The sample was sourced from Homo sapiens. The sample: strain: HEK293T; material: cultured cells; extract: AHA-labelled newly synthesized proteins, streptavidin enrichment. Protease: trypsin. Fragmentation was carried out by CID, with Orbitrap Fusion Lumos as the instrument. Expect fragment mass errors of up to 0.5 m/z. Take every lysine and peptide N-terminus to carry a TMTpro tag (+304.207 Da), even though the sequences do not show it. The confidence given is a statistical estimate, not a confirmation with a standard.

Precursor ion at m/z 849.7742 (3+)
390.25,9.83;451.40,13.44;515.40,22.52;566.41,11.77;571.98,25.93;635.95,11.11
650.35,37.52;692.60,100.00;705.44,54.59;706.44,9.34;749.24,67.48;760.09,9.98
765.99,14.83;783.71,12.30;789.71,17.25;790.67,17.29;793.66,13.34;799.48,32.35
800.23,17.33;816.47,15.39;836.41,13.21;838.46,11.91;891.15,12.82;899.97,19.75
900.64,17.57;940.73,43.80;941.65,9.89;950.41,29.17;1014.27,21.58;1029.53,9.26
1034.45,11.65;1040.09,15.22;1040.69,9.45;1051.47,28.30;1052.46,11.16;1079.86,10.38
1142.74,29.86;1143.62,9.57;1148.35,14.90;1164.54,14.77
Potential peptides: {"DDAVPNLIQLITNSVEMHAY": "99%"}
Mods: only the fixed ones
Formula: C106[13C]7H180N26[15N]2O36S
Calculated mass: 2546.3011 Da
Mass error: -0.1 ppm
Intensity explained: 74%
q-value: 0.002
From protein: AP-1 complex subunit gamma-1 (AP1G1, O43747)
Protein positions: 435-454
Precursor neutral mass: 2546.301 Da
Ions assigned:
390.25,9.83 (y3);451.40,13.44 (?);515.40,22.52 (?);566.41,11.77 (?);571.98,25.93 (?);635.95,11.11 (?)
650.35,37.52 (y5);692.60,100.00 (b10^2);705.44,54.59 (b4);706.44,9.34 (b4 M+1);749.24,67.48 (b11^2 or y6);760.09,9.98 (y13^2)
765.99,14.83 (?);783.71,12.30 (?);789.71,17.25 (?);790.67,17.29 (b12-H2O^2);793.66,13.34 (?);799.48,32.35 (b12^2)
800.23,17.33 (?);816.47,15.39 (y14^2);836.41,13.21 (y7);838.46,11.91 (?);891.15,12.82 (b14-H2O^2);899.97,19.75 (b14^2)
900.64,17.57 (?);940.73,43.80 (b15-H2O^2);941.65,9.89 (?);950.41,29.17 (y8);1014.27,21.58 (b16^2);1029.53,9.26 (b7)
1034.45,11.65 (y9-NH3);1040.09,15.22 (?);1040.69,9.45 (?);1051.47,28.30 (y9);1052.46,11.16 (y9 M+1);1079.86,10.38 (b17^2)
1142.74,29.86 (b8);1143.62,9.57 (b8 M+1);1148.35,14.90 (b18^2);1164.54,14.77 (y10)